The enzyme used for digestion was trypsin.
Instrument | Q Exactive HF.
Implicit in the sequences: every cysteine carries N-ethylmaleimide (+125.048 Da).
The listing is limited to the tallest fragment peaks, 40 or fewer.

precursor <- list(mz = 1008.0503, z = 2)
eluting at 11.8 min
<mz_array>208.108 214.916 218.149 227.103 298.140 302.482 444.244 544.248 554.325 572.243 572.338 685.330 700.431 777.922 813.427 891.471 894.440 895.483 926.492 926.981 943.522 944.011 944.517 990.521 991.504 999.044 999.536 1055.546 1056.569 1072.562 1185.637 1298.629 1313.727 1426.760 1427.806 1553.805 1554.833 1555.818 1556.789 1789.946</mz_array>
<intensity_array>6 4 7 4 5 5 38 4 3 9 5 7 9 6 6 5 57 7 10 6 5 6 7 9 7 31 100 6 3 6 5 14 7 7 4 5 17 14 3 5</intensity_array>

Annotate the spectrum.
208.108 b(2)-H2O, 218.149 y(2), 227.103 internal PE, 444.244 y(4), 554.325 y(5)-H2O, 572.243 b(5)-NH3, 572.338 y(5), 685.330 b(6)-NH3, 700.431 y(6), 777.922 b(14)-NH3++, 813.427 b(7)-NH3, 895.483 y(16)++, 926.492 b(8)-NH3, 943.522 b(8), 944.011 y(17)++, 944.517 y(17)++ M+1, 999.044 prec-H2O++, 999.536 prec-NH3++, 1055.546 b(9)-NH3, 1072.562 b(9), 1185.637 y(11), 1298.629 b(12)-NH3, 1313.727 y(12), 1553.805 b(14)-H2O, 1554.833 b(14)-NH3, 1789.946 y(16)

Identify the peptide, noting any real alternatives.
QPPEHLKLEAGDKKPEAK, confident

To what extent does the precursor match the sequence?
Theoretical m/z = 1008.0496, thus error = +0.6 ppm.

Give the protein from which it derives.
NADH dehydrogenase [ubiquinone] iron-sulfur protein 3, mitochondrial (Ndufs3, D3ZG43), residues 328 to 345.

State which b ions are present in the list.
b8 and b9.